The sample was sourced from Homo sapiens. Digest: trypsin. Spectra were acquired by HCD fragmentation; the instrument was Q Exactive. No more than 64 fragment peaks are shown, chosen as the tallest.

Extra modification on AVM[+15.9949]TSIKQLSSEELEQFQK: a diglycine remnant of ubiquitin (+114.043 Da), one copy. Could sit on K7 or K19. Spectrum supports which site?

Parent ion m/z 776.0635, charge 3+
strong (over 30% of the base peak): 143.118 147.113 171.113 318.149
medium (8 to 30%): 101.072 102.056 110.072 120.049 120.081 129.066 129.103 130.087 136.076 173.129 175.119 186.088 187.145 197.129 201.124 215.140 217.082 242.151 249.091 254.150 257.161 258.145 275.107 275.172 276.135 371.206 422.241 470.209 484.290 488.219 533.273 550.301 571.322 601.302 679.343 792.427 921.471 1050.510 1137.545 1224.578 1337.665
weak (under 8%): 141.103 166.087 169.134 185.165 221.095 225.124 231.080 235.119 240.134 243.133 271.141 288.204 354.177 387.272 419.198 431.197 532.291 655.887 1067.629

The peptide is AVM[+15.9949]TSIK[+114.0429]QLSSEELEQFQK, with the modification on K7. y1 at 147.113, y3 at 422.241 and y5 at 679.343: consistent with K7, not with K19.

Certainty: high, 90%
Assignments:
ion	m/z
a2	143.12
b2	171.11
b3	318.15
y1	147.11
y3	422.24
internal M[+15.9949]T	249.09
internal IK[+114.0429]Q	484.29
y5	679.34
y1-18	129.10
y10	1224.58
imm. F	120.08
y6	792.43
y7	921.47
y4	550.30
y9	1137.55
y1-17	130.09
y2-17	258.15
imm. Q	101.07
internal K[+114.0429]Q	371.21
b5-18	488.22
internal EL-28	215.14
y2	275.17
internal QF	276.14
internal QL	242.15
internal SI	201.12
y4-17	533.27
b3-64	254.15
y2-18	257.16
internal SI-28	173.13
b6-18	601.30
y11	1337.67
imm. E	102.06
internal SE	217.08
internal SIK[+114.0429]Q	571.32
y8	1050.51
b4	419.20
y4-18	532.29
internal EL	243.13
internal M[+15.9949]T-18	231.08
internal M[+15.9949]T-28	221.10
internal EL-18	225.12